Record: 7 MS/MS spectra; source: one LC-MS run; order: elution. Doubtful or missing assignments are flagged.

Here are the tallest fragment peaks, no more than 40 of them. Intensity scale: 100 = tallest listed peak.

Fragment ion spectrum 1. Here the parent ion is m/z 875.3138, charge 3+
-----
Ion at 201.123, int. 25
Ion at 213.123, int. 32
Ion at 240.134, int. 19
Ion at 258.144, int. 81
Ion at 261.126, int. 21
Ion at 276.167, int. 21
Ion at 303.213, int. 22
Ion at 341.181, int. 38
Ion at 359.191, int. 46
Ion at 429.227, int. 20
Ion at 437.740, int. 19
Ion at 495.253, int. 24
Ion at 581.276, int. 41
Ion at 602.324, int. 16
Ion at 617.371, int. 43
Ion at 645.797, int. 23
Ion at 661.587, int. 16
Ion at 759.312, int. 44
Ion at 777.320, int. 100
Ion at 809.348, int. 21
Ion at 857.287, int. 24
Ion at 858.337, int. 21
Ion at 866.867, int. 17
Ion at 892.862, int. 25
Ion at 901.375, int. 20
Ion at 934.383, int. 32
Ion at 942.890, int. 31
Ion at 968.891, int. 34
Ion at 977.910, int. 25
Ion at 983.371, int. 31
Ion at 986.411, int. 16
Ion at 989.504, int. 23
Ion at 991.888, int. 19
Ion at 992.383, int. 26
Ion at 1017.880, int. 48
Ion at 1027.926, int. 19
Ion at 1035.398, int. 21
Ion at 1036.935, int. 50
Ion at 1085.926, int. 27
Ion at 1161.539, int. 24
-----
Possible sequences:
1) TGVTST[Phospho]S[Phospho]DS[Phospho]EEEGDDQEGEKKR [25%]
2) TGVTS[Phospho]TS[Phospho]DS[Phospho]EEEGDDQEGEKKR [15%]
3) TGVT[Phospho]STS[Phospho]DS[Phospho]EEEGDDQEGEKKR [10%]
4) T[Phospho]GVTS[Phospho]TSDS[Phospho]EEEGDDQEGEKKR [10%]
Fragment assignments, taking the likeliest candidate:
-----
Ion at 201.123, int. 25 VT internal
Ion at 213.123, int. 32 ?
Ion at 240.134, int. 19 b3-H2O
Ion at 258.144, int. 81 b3
Ion at 261.126, int. 21 ?
Ion at 276.167, int. 21 ?
Ion at 303.213, int. 22 y2
Ion at 341.181, int. 38 b4-H2O
Ion at 359.191, int. 46 b4
Ion at 429.227, int. 20 y7-NH3++
Ion at 437.740, int. 19 y7++
Ion at 495.253, int. 24 y8++
Ion at 581.276, int. 41 y10++
Ion at 602.324, int. 16 ?
Ion at 617.371, int. 43 y5
Ion at 645.797, int. 23 y11++
Ion at 661.587, int. 16 ?
Ion at 759.312, int. 44 ?
Ion at 777.320, int. 100 ?
Ion at 809.348, int. 21 y14-H3PO4++
Ion at 857.287, int. 24 ?
Ion at 858.337, int. 21 y14++
Ion at 866.867, int. 17 y15-H3PO4++
Ion at 892.862, int. 25 ?
Ion at 901.375, int. 20 ?
Ion at 934.383, int. 32 ?
Ion at 942.890, int. 31 ?
Ion at 968.891, int. 34 ?
Ion at 977.910, int. 25 ?
Ion at 983.371, int. 31 ?
Ion at 986.411, int. 16 ?
Ion at 989.504, int. 23 y8
Ion at 991.888, int. 19 ?
Ion at 992.383, int. 26 ?
Ion at 1017.880, int. 48 ?
Ion at 1027.926, int. 19 ?
Ion at 1035.398, int. 21 ?
Ion at 1036.935, int. 50 ?
Ion at 1085.926, int. 27 ?
Ion at 1161.539, int. 24 y10
-----

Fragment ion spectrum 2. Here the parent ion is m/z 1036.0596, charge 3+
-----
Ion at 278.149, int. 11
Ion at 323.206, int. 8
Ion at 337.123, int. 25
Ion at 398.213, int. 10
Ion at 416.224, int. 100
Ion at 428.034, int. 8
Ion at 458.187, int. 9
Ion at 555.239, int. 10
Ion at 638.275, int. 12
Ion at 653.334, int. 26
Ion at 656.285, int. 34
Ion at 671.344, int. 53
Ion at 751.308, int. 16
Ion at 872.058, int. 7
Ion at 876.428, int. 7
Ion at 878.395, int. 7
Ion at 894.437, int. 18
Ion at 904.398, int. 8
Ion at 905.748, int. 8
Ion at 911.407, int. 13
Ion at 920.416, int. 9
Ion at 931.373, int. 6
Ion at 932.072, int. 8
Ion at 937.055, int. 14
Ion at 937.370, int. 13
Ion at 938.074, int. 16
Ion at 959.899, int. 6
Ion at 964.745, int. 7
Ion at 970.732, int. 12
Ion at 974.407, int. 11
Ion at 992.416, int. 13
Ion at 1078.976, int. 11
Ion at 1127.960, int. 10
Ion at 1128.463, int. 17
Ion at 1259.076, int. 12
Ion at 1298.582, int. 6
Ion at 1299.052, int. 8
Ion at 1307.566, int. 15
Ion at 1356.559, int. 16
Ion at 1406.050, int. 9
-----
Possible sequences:
1) TPPSSGEPPKSGDRS[Phospho]GYS[Phospho]S[Phospho]PGSPGT[Phospho]PGSR [10%]
2) TPPSSGEPPKS[Phospho]GDRSGYS[Phospho]S[Phospho]PGS[Phospho]PGTPGSR [10%]
3) TPPSSGEPPKSGDRS[Phospho]GYS[Phospho]S[Phospho]PGS[Phospho]PGTPGSR [5%]
4) TPPSSGEPPKS[Phospho]GDRS[Phospho]GYSS[Phospho]PGS[Phospho]PGTPGSR [5%]
Fragment assignments, taking the likeliest candidate:
-----
Ion at 278.149, int. 11 b3-H2O
Ion at 323.206, int. 8 PPK internal
Ion at 337.123, int. 25 ?
Ion at 398.213, int. 10 y4-H2O
Ion at 416.224, int. 100 y4
Ion at 428.034, int. 8 ?
Ion at 458.187, int. 9 PSSGE internal
Ion at 555.239, int. 10 PPSSGE internal
Ion at 638.275, int. 12 b7-H2O
Ion at 653.334, int. 26 y7-H3PO4
Ion at 656.285, int. 34 b7
Ion at 671.344, int. 53 ?
Ion at 751.308, int. 16 y7
Ion at 872.058, int. 7 ?
Ion at 876.428, int. 7 ?
Ion at 878.395, int. 7 ?
Ion at 894.437, int. 18 y10-H3PO4
Ion at 904.398, int. 8 ?
Ion at 905.748, int. 8 ?
Ion at 911.407, int. 13 ?
Ion at 920.416, int. 9 ?
Ion at 931.373, int. 6 ?
Ion at 932.072, int. 8 ?
Ion at 937.055, int. 14 ?
Ion at 937.370, int. 13 ?
Ion at 938.074, int. 16 ?
Ion at 959.899, int. 6 ?
Ion at 964.745, int. 7 ?
Ion at 970.732, int. 12 ?
Ion at 974.407, int. 11 y10-H2O
Ion at 992.416, int. 13 y10
Ion at 1078.976, int. 11 ?
Ion at 1127.960, int. 10 ?
Ion at 1128.463, int. 17 ?
Ion at 1259.076, int. 12 ?
Ion at 1298.582, int. 6 ?
Ion at 1299.052, int. 8 ?
Ion at 1307.566, int. 15 ?
Ion at 1356.559, int. 16 ?
Ion at 1406.050, int. 9 ?
-----

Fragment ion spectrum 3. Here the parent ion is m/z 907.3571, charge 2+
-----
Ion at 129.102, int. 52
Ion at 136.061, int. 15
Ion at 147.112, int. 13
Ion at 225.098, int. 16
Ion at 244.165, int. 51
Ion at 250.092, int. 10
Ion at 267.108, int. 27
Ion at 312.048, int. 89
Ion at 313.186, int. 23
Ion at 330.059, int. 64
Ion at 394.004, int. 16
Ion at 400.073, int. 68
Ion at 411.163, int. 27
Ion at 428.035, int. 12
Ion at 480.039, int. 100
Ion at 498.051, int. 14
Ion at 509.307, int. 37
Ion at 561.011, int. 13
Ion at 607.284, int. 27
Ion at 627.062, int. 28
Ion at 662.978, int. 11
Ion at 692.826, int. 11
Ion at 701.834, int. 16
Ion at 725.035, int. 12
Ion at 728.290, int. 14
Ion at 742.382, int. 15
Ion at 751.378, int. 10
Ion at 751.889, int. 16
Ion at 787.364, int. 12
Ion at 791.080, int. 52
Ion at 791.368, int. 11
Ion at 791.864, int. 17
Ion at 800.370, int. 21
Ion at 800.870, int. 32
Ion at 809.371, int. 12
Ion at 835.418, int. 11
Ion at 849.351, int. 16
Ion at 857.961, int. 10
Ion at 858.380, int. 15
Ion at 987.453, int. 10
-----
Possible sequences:
1) NT[Phospho]SAEKELSS[Phospho]PVS[Phospho]PK [45%]
2) NT[Phospho]S[Phospho]AEKELSSPVS[Phospho]PK [10%]
3) NTS[Phospho]AEKELSS[Phospho]PVS[Phospho]PK [10%]
4) NT[Phospho]SAEKELS[Phospho]SPVS[Phospho]PK [5%]
Fragment assignments, taking the likeliest candidate:
-----
Ion at 129.102, int. 52 y1-H2O
Ion at 136.061, int. 15 ?
Ion at 147.112, int. 13 y1
Ion at 225.098, int. 16 ?
Ion at 244.165, int. 51 y2
Ion at 250.092, int. 10 ?
Ion at 267.108, int. 27 ?
Ion at 312.048, int. 89 ?
Ion at 313.186, int. 23 y3-H3PO4
Ion at 330.059, int. 64 ?
Ion at 394.004, int. 16 ?
Ion at 400.073, int. 68 ?
Ion at 411.163, int. 27 y3
Ion at 428.035, int. 12 ?
Ion at 480.039, int. 100 ?
Ion at 498.051, int. 14 ?
Ion at 509.307, int. 37 y5-H3PO4
Ion at 561.011, int. 13 ?
Ion at 607.284, int. 27 y5
Ion at 627.062, int. 28 ?
Ion at 662.978, int. 11 ?
Ion at 692.826, int. 11 ?
Ion at 701.834, int. 16 ?
Ion at 725.035, int. 12 ?
Ion at 728.290, int. 14 ?
Ion at 742.382, int. 15 ?
Ion at 751.378, int. 10 ?
Ion at 751.889, int. 16 ?
Ion at 787.364, int. 12 ?
Ion at 791.080, int. 52 ?
Ion at 791.368, int. 11 ?
Ion at 791.864, int. 17 ?
Ion at 800.370, int. 21 ?
Ion at 800.870, int. 32 ?
Ion at 809.371, int. 12 ?
Ion at 835.418, int. 11 ?
Ion at 849.351, int. 16 ?
Ion at 857.961, int. 10 ?
Ion at 858.380, int. 15 prec-H3PO4++
Ion at 987.453, int. 10 ?
-----

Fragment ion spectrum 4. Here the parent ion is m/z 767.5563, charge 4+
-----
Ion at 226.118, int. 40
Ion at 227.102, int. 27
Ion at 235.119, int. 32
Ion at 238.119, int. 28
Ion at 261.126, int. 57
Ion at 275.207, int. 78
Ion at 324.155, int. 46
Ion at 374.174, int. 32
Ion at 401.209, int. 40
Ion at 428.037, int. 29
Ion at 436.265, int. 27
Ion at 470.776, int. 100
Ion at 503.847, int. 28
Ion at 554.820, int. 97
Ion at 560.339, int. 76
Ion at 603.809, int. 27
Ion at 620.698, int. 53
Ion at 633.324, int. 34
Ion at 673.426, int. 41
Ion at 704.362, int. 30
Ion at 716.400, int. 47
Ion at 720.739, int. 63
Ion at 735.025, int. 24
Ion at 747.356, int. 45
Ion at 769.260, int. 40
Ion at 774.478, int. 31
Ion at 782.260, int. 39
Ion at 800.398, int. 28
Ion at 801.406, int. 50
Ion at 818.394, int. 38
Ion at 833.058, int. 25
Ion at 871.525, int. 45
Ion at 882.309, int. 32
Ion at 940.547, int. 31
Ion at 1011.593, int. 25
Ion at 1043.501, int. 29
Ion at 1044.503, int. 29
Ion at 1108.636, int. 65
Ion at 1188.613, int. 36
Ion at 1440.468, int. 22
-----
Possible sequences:
1) AEPHS[Phospho]EDDSHDAS[Phospho]PPEPAS[Phospho]PTIGLDKK [45%]
2) AEPHSEDDS[Phospho]HDAS[Phospho]PPEPAS[Phospho]PTIGLDKK [35%]
3) AEPHS[Phospho]EDDS[Phospho]HDASPPEPAS[Phospho]PTIGLDKK [10%]
Fragment assignments, taking the likeliest candidate:
-----
Ion at 226.118, int. 40 ?
Ion at 227.102, int. 27 EP internal
Ion at 235.119, int. 32 PH internal
Ion at 238.119, int. 28 ?
Ion at 261.126, int. 57 ?
Ion at 275.207, int. 78 y2
Ion at 324.155, int. 46 PPE internal
Ion at 374.174, int. 32 ?
Ion at 401.209, int. 40 ?
Ion at 428.037, int. 29 ?
Ion at 436.265, int. 27 y8++
Ion at 470.776, int. 100 y9-H3PO4++
Ion at 503.847, int. 28 ?
Ion at 554.820, int. 97 y11-H3PO4++
Ion at 560.339, int. 76 y5
Ion at 603.809, int. 27 y11++
Ion at 620.698, int. 53 ?
Ion at 633.324, int. 34 ?
Ion at 673.426, int. 41 y6
Ion at 704.362, int. 30 ?
Ion at 716.400, int. 47 y14-H3PO4++
Ion at 720.739, int. 63 b13-H3PO4++
Ion at 735.025, int. 24 ?
Ion at 747.356, int. 45 ?
Ion at 769.260, int. 40 b14-H3PO4++
Ion at 774.478, int. 31 y7
Ion at 782.260, int. 39 ?
Ion at 800.398, int. 28 ?
Ion at 801.406, int. 50 ?
Ion at 818.394, int. 38 ?
Ion at 833.058, int. 25 ?
Ion at 871.525, int. 45 y8
Ion at 882.309, int. 32 b16-H3PO4++
Ion at 940.547, int. 31 y9-H3PO4
Ion at 1011.593, int. 25 ?
Ion at 1043.501, int. 29 ?
Ion at 1044.503, int. 29 ?
Ion at 1108.636, int. 65 y11-H3PO4
Ion at 1188.613, int. 36 y11-H2O
Ion at 1440.468, int. 22 b13-H3PO4
-----

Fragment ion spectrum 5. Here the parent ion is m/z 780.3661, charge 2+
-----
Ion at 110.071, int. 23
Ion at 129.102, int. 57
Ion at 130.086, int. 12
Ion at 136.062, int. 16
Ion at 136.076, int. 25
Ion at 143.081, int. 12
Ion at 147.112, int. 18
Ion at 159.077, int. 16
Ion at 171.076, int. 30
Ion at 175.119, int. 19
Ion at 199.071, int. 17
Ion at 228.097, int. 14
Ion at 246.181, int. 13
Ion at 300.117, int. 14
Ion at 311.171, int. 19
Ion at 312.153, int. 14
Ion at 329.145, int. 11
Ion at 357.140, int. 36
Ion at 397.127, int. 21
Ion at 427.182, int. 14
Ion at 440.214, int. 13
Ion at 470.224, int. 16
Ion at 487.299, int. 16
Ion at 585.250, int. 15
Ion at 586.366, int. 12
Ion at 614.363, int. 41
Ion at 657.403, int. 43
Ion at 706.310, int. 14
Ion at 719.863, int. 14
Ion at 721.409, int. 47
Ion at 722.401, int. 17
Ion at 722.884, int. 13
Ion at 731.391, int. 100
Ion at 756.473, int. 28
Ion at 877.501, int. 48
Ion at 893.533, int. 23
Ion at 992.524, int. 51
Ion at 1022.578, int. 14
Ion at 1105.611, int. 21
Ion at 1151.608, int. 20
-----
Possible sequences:
1) SAS[Phospho]ELN[Deamidated]GVSTTSVVK [90%]
Fragment assignments:
-----
Ion at 110.071, int. 23 ?
Ion at 129.102, int. 57 y1-H2O
Ion at 130.086, int. 12 y1-NH3
Ion at 136.062, int. 16 ?
Ion at 136.076, int. 25 ?
Ion at 143.081, int. 12 ?
Ion at 147.112, int. 18 y1
Ion at 159.077, int. 16 b2
Ion at 171.076, int. 30 ?
Ion at 175.119, int. 19 ?
Ion at 199.071, int. 17 ?
Ion at 228.097, int. 14 b3-H3PO4
Ion at 246.181, int. 13 y2
Ion at 300.117, int. 14 ?
Ion at 311.171, int. 19 ?
Ion at 312.153, int. 14 ?
Ion at 329.145, int. 11 ?
Ion at 357.140, int. 36 b4-H3PO4
Ion at 397.127, int. 21 ?
Ion at 427.182, int. 14 ?
Ion at 440.214, int. 13 ?
Ion at 470.224, int. 16 b5-H3PO4
Ion at 487.299, int. 16 ?
Ion at 585.250, int. 15 b6-H3PO4
Ion at 586.366, int. 12 ?
Ion at 614.363, int. 41 ?
Ion at 657.403, int. 43 ?
Ion at 706.310, int. 14 ?
Ion at 719.863, int. 14 ?
Ion at 721.409, int. 47 y7
Ion at 722.401, int. 17 ?
Ion at 722.884, int. 13 ?
Ion at 731.391, int. 100 ?
Ion at 756.473, int. 28 ?
Ion at 877.501, int. 48 y9
Ion at 893.533, int. 23 ?
Ion at 992.524, int. 51 y10
Ion at 1022.578, int. 14 ?
Ion at 1105.611, int. 21 y11
Ion at 1151.608, int. 20 ?
-----

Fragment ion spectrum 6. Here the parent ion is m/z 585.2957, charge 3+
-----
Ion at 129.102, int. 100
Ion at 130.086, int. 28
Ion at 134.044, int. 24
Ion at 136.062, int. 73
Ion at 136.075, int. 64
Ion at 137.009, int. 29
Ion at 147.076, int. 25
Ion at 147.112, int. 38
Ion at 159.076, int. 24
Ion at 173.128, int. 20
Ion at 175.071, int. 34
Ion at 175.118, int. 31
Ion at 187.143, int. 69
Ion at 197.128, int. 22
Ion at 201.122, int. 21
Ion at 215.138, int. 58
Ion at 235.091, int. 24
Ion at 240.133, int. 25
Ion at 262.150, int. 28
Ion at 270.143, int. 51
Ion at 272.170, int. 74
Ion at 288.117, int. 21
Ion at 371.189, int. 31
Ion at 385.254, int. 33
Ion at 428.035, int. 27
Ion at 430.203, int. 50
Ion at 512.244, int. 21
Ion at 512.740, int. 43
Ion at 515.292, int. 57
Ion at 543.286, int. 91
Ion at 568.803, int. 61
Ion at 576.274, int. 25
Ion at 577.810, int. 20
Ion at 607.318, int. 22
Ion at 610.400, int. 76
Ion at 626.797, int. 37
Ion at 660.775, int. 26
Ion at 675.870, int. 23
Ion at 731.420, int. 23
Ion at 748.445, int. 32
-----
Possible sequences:
1) SSLTLTGETSS[Phospho]PKLPR [45%]
2) SSLTLTGET[Phospho]SSPKLPR [20%]
3) SSLTLTGETS[Phospho]SPKLPR [20%]
Fragment assignments, taking the likeliest candidate:
-----
Ion at 129.102, int. 100 ?
Ion at 130.086, int. 28 ?
Ion at 134.044, int. 24 ?
Ion at 136.062, int. 73 ?
Ion at 136.075, int. 64 ?
Ion at 137.009, int. 29 ?
Ion at 147.076, int. 25 a2
Ion at 147.112, int. 38 ?
Ion at 159.076, int. 24 ?
Ion at 173.128, int. 20 ?
Ion at 175.071, int. 34 b2
Ion at 175.118, int. 31 y1
Ion at 187.143, int. 69 ?
Ion at 197.128, int. 22 ?
Ion at 201.122, int. 21 ?
Ion at 215.138, int. 58 ?
Ion at 235.091, int. 24 ?
Ion at 240.133, int. 25 ?
Ion at 262.150, int. 28 ?
Ion at 270.143, int. 51 b3-H2O
Ion at 272.170, int. 74 y2
Ion at 288.117, int. 21 TGE internal
Ion at 371.189, int. 31 b4-H2O
Ion at 385.254, int. 33 y3
Ion at 428.035, int. 27 ?
Ion at 430.203, int. 50 ?
Ion at 512.244, int. 21 ?
Ion at 512.740, int. 43 ?
Ion at 515.292, int. 57 ?
Ion at 543.286, int. 91 ?
Ion at 568.803, int. 61 ?
Ion at 576.274, int. 25 y10++
Ion at 577.810, int. 20 y11-H3PO4++
Ion at 607.318, int. 22 ?
Ion at 610.400, int. 76 y5
Ion at 626.797, int. 37 y11++
Ion at 660.775, int. 26 ?
Ion at 675.870, int. 23 ?
Ion at 731.420, int. 23 ?
Ion at 748.445, int. 32 ?
-----

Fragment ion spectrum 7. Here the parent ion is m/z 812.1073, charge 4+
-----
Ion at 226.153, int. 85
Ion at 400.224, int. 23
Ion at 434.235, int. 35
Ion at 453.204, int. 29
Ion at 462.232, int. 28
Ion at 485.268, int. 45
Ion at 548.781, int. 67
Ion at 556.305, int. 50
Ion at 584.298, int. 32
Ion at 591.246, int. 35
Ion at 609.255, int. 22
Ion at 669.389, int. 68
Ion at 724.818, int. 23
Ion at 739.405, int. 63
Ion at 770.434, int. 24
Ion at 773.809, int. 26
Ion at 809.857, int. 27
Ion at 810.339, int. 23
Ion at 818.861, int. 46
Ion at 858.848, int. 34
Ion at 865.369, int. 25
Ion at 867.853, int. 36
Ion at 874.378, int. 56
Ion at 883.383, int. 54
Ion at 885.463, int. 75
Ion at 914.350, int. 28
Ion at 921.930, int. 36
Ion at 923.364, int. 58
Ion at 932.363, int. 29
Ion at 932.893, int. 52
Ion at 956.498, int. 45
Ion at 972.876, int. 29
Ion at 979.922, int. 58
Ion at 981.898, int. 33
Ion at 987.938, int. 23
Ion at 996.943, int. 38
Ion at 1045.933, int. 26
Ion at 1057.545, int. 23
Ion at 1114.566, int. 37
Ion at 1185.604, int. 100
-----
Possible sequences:
1) KAEGVALTN[Deamidated]ATGAVESTS[Phospho]QAGDRGSVS[Phospho]SYDR [90%]
Fragment assignments:
-----
Ion at 226.153, int. 85 ?
Ion at 400.224, int. 23 RGSV internal
Ion at 434.235, int. 35 ?
Ion at 453.204, int. 29 y3
Ion at 462.232, int. 28 ?
Ion at 485.268, int. 45 b5
Ion at 548.781, int. 67 b12-H2O++
Ion at 556.305, int. 50 b6
Ion at 584.298, int. 32 b13-H2O++
Ion at 591.246, int. 35 ?
Ion at 609.255, int. 22 y5-H3PO4
Ion at 669.389, int. 68 b7
Ion at 724.818, int. 23 ?
Ion at 739.405, int. 63 ?
Ion at 770.434, int. 24 b8
Ion at 773.809, int. 26 y14-H3PO4++
Ion at 809.857, int. 27 ?
Ion at 810.339, int. 23 ?
Ion at 818.861, int. 46 ?
Ion at 858.848, int. 34 ?
Ion at 865.369, int. 25 ?
Ion at 867.853, int. 36 y16-H3PO4++
Ion at 874.378, int. 56 ?
Ion at 883.383, int. 54 ?
Ion at 885.463, int. 75 b9
Ion at 914.350, int. 28 ?
Ion at 921.930, int. 36 ?
Ion at 923.364, int. 58 ?
Ion at 932.363, int. 29 y17-H3PO4++
Ion at 932.893, int. 52 ?
Ion at 956.498, int. 45 b10
Ion at 972.876, int. 29 ?
Ion at 979.922, int. 58 ?
Ion at 981.898, int. 33 y18-H3PO4++
Ion at 987.938, int. 23 ?
Ion at 996.943, int. 38 ?
Ion at 1045.933, int. 26 y20-H3PO4++
Ion at 1057.545, int. 23 b11
Ion at 1114.566, int. 37 b12
Ion at 1185.604, int. 100 b13
-----

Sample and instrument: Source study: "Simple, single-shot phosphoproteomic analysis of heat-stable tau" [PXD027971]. Organisms in this study: Macaca mulatta and Rattus norvegicus. Conditions of this sample: material: dorsolateral prefrontal cortex; time: 25.3 years of age; age group: aged; extract: heat-stable fraction, TiO2 phosphopeptide enrichment. Enzymatic digestion was performed using trypsin. Data were collected on Q Exactive.